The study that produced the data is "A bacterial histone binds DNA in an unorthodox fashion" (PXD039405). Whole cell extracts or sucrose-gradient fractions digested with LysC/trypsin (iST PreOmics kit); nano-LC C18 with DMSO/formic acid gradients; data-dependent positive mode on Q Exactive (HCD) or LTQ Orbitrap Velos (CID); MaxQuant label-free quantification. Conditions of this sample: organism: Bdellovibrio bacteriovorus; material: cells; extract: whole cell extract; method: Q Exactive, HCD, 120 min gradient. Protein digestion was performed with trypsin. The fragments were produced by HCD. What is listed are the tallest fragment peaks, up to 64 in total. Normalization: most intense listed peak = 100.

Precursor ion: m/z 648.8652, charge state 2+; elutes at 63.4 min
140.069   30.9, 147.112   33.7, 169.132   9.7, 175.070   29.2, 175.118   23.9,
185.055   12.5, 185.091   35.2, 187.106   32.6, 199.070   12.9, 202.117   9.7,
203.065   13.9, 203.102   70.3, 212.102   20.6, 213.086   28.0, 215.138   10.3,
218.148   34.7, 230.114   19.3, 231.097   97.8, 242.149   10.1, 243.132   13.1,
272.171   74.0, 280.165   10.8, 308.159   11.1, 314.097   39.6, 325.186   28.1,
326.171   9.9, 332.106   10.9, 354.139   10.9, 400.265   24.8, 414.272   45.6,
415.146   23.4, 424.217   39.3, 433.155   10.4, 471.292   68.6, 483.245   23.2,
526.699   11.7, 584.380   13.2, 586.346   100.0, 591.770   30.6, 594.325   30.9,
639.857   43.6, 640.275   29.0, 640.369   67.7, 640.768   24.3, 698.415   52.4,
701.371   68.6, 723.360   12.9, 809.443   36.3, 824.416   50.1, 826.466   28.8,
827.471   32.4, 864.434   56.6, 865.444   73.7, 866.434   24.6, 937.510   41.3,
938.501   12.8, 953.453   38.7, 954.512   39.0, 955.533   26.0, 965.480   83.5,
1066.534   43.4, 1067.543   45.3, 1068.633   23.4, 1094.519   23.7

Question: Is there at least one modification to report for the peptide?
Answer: No modifications to list.

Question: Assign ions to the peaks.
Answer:
147.11 y_1 +K
218.15 y_2 +A
414.27 y_4 +PV
471.29 y_5 +G
584.38 y_6 +L
698.42 y_7 +N
826.47 y_8 +Q
230.11 b_2 +QT
809.44 y_8-NH3
937.51 y_9-NH3
212.10 b_2-H2O
213.09 b_2-NH3
325.19 b_3-H2O
326.17 b_3-NH3
865.44 b_8-H2O
866.43 b_8-NH3
202.12 a_2
639.86 precursor-H2O^2

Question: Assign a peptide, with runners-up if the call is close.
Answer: QTIQQNLGPVAK [high]

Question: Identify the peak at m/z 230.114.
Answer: Peak m/z 230.114 -> b_2: the first 2 residues (QT), charge 1+.